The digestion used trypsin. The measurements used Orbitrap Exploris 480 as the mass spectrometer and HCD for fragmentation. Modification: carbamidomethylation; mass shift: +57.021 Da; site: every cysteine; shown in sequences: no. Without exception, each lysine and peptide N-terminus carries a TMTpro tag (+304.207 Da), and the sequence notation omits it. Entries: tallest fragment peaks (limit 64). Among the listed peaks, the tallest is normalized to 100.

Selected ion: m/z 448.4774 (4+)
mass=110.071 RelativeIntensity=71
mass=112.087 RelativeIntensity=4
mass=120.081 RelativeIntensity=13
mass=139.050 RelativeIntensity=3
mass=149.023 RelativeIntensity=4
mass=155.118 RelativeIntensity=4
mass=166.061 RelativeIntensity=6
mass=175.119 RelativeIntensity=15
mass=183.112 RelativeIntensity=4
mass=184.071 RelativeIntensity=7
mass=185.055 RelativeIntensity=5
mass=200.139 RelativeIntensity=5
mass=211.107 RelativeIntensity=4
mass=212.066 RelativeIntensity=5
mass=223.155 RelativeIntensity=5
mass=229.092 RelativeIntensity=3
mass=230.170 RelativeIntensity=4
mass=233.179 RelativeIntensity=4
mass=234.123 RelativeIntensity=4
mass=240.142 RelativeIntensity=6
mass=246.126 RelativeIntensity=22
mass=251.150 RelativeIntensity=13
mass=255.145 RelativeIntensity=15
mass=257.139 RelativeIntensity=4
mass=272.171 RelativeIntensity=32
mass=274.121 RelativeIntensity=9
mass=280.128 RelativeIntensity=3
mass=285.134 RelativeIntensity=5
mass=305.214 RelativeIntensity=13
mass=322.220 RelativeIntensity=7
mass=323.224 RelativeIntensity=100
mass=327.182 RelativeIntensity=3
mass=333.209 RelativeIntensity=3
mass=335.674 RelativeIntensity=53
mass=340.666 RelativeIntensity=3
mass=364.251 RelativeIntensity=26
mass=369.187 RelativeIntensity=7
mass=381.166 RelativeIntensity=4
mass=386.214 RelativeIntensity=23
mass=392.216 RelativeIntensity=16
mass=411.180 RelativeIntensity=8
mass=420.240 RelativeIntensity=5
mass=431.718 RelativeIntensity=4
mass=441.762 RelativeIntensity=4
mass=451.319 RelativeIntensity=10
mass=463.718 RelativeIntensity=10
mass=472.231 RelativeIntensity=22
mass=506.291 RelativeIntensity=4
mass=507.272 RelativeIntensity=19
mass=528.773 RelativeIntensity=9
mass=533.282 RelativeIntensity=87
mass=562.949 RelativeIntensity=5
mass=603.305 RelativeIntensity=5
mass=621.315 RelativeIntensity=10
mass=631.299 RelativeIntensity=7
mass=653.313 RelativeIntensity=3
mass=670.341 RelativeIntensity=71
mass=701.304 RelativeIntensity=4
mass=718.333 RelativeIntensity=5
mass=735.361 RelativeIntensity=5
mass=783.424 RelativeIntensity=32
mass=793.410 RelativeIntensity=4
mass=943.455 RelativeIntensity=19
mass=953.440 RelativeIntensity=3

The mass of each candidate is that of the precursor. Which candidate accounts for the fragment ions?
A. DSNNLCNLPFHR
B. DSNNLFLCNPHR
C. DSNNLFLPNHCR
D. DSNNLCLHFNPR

D, i.e. DSNNLCLHFNPR. b and y ion matches: 10 for A, 8 for B, 8 for C and 15 for D.

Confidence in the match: confident, 99%
Peak identities: 175.119 y1 +R; 272.171 y2 +P; 386.214 y3 +N; 533.282 y4 +F; 670.341 y5 +H; 335.674 y5(2+); 783.424 y6 +L; 392.216 y6(2+); 943.455 y7 +C; 472.231 y7(2+); 528.773 y8(2+) +L; 420.240 b1 +D; 507.272 b2 +S; 621.315 b3 +N; 735.361 b4 +N; 255.145 y2-NH3; 369.187 y3-NH3; 653.313 y5-NH3; 463.718 y7-NH3(2+); 603.305 b3-H2O; 718.333 b4-NH3; 223.155 int. LH-CO; 229.092 int. NN; 246.126 int. LC-CO; 251.150 int. LH; 257.139 int. HF-CO; 274.121 int. LC; 285.134 int. HF; 411.180 int. CLH; 110.071 Imm-H; 112.087 Imm-R-NH3; 120.081 Imm-F; 305.214 whole tag